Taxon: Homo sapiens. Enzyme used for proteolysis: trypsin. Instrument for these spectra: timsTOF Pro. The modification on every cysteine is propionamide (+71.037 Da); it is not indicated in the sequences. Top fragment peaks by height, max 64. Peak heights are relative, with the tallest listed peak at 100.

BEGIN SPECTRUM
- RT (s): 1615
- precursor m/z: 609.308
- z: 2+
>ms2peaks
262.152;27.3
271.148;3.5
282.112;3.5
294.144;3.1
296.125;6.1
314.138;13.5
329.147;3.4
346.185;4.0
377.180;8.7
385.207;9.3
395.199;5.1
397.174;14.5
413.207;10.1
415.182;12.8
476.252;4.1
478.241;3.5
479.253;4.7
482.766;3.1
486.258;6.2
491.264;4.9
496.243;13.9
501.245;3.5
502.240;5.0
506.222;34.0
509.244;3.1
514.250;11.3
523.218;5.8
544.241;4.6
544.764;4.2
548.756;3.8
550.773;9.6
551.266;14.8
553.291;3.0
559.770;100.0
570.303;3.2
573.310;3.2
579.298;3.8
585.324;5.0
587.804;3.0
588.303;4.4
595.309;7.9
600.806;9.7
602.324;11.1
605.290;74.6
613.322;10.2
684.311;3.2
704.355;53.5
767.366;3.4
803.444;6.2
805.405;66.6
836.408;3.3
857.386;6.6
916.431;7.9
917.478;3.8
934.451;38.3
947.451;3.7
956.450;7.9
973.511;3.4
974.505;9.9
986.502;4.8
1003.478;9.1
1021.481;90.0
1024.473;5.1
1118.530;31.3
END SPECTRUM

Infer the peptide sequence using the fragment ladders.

A neutral mass of 1216.601 Da follows from the precursor at m/z 609.308 with charge 2+.

With water plus a proton (19.018) as the starting point, the y ladder from the C-terminus reads:
y2 262.152: +243.134 = a gap (could be D + K, or R + S, in either order)
y3 377.180: +115.028 = D
y4 506.222: +129.042 = E
y5 605.290: +99.068 = V
y6 704.355: +99.065 = V
y7 805.405: +101.050 = T
y8 934.451: +129.046 = E
y9 1021.481: +87.030 = S
y10 1118.530: +97.049 = P
Interval from the last y ion to the full peptide (MH+): 99.08 = V

The b series is read from the N-terminus and starts from a proton (1.007):
b? 413.207: +412.200 = residues left unassigned
b? 514.250: +101.043 = T
b? 613.322: +99.072 = V
b? 956.450: +343.128 = residues left unassigned
Gap between the last b ion and the whole peptide (MH+, less water): 243.15 = a gap (could be R + S, in either order)

From these steps alone: VPSETVVED(243.134 Da).

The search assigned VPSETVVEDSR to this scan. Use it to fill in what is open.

- SR: calculated 243.133, observed 243.134
Total: 1216.594 Da calculated, 1216.601 Da from the precursor.

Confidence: 99%
Fragment matches:
262.15  y2
294.14  y5-H2O 2+
296.13  int(PSE-H2O)
314.14  int(PSE)
377.18  y3
385.21  a4
395.20  b4-H2O
413.21  b4
415.18  int(PSET)
486.26  a5
496.24  b5-H2O
502.24  y9-H2O 2+
506.22  y4
514.25  b5
550.77  y10-H2O 2+
551.27  y10-NH3 2+
559.77  y10 2+
585.32  a6
595.31  b6-H2O
605.29  y5
613.32  b6
704.36  y6
805.41  y7
916.43  y8-H2O
934.45  y8
956.45  b9
1003.48  y9-H2O
1021.48  y9
1118.53  y10